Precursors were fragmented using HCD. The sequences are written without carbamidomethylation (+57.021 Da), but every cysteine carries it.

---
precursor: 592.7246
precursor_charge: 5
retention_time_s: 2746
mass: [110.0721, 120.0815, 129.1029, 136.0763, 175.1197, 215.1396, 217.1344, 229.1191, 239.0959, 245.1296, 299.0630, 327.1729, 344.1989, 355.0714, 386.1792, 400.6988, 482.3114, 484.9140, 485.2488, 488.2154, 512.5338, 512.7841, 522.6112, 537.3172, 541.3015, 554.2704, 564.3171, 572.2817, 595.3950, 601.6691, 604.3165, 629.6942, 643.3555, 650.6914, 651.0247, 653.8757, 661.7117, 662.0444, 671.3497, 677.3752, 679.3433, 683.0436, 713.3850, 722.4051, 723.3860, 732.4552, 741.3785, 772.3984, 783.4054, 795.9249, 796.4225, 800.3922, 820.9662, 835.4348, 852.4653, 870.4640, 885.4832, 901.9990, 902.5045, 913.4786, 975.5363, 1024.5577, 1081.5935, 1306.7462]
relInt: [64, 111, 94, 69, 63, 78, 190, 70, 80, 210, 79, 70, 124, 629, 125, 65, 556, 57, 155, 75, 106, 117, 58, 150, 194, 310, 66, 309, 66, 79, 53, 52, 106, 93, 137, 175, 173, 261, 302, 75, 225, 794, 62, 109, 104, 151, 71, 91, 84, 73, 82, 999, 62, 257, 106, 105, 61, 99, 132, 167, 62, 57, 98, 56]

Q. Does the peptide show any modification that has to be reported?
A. Yes. Reportable: oxidation on M14.

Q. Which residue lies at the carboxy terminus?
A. R (arginine).

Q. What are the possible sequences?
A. RGGDVSVELPFVLM(+15.99)HPKPHDHIPLPR (0.99)

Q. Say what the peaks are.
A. Imm-H at 110.0721, Imm-F at 120.0815, y1 at 175.1197, PF-CO internal at 217.1344, VE internal at 229.1191, PF internal at 245.1296, b7-H2O++ at 327.1729, PFV internal at 344.1989, b4 at 386.1792, b8++ at 400.6988, y4 at 482.3114, b5 at 485.2488, y9++ at 541.3015, b6-H2O at 554.2704, b6 at 572.2817, y5 at 595.3950, y15+++ at 601.6691, PFVLM(+15.99) internal at 604.3165, a7 at 643.3555, y16+++ at 650.6914, y16+++ iso1 at 651.0247, y11++ at 653.8757, b7 at 671.3497, y17+++ at 683.0436, y12++ at 722.4051, y6 at 732.4552, PFVLM(+15.99)H internal at 741.3785, a8 at 772.3984, y13++ at 795.9249, y13++ iso1 at 796.4225, b8 at 800.3922, y14++ at 852.4653, a9 at 885.4832, y15++ at 901.9990, y15++ iso1 at 902.5045, b9 at 913.4786, y16++ at 975.5363, y9 at 1081.5935, y11 at 1306.7462

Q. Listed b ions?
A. b4, b5, b6, b7, b8 and b9.

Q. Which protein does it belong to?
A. Beta-arrestin-2 (ARRB2, P32121), residues 332 to 357.

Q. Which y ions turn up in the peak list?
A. y1, y4, y5, y6, y9, y11, y12, y13, y14, y15, y16 and y17.

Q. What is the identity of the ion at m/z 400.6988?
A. You are looking at b8++ at m/z 400.6988, which corresponds to the first 8 residues (RGGDVSVE), charge 2+.